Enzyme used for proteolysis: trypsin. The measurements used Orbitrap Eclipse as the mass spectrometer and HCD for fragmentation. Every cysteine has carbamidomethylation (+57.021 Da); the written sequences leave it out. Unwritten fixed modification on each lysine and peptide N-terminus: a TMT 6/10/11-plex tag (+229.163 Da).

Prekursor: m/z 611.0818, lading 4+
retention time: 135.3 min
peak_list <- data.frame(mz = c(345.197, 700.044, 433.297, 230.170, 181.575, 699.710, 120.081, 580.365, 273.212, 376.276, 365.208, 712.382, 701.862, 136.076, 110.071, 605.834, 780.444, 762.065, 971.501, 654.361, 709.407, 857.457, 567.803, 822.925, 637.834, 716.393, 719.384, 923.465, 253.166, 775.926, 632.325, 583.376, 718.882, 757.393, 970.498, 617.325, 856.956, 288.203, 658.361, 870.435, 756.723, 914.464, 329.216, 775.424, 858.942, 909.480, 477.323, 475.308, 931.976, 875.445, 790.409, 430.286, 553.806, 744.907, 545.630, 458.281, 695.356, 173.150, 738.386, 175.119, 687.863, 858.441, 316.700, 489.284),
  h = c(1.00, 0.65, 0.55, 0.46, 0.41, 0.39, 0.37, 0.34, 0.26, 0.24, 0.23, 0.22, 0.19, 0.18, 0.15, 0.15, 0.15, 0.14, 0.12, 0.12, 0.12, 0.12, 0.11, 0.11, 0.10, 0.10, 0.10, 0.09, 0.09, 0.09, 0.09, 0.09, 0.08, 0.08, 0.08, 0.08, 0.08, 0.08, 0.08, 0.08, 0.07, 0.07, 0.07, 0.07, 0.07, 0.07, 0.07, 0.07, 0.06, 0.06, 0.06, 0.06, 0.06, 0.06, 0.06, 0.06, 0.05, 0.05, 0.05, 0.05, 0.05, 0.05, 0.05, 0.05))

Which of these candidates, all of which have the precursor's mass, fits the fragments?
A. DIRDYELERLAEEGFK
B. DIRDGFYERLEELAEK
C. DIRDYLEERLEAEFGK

C; DIRDYLEERLEAEFGK.

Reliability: 0.99
Matched peaks: b1 345.197, y15 3+ iso1 700.044, y2 433.297, tag ion 230.170, y15 3+ 699.710, immonium F 120.081, y3 580.365, y1 376.276, b4 2+ 365.208, b4-NH3 712.382, b9-NH3 2+ 701.862, immonium Y 136.076, y5 780.444, y9 2+ 654.361, y4 709.407, y12 2+ iso1 857.457, b7 2+ 567.803, b11-NH3 2+ 822.925, y10 2+ iso1 719.384, y11 2+ iso1 775.926, b8 2+ 632.325, y10 2+ 718.882, y12 2+ 856.956, y13 2+ 914.464, y11 2+ 775.424, b12-NH3 2+ iso1 858.942, y6 909.480, b5-NH3 875.445, a2 430.286, b2 458.281, b12-NH3 2+ 858.441